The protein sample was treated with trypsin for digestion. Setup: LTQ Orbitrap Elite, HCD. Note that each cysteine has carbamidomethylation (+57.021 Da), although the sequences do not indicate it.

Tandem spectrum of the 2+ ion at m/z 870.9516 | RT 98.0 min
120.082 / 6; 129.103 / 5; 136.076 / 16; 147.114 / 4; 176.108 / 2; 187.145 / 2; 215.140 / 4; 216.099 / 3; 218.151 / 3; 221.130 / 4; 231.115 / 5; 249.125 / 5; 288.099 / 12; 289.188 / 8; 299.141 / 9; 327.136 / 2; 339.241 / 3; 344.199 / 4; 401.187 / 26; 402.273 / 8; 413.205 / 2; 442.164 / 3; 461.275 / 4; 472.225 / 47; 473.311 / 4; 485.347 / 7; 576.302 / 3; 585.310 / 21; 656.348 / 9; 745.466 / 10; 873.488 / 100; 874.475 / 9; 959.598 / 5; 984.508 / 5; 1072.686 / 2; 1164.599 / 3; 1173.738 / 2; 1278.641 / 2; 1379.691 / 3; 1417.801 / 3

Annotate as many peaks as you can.
* 147.114 = y1 +K
* 461.275 = y4 +SNL
* 576.302 = y5 +D
* 1164.599 = y10
* 1278.641 = y11 +N
* 1379.691 = y12 +T
* 249.125 = b2 +FT
* 129.103 = y1-H2O
* 984.508 = y9-NH3
* 231.115 = b2-H2O
* 344.199 = b3-H2O
* 221.130 = a2
* 120.082 = Imm-F
* 136.076 = Imm-Y

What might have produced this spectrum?
FTITNYQPSLDSNLK (99%)

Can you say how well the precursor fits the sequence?
+9.0 ppm, based on a calculated m/z of 870.9438.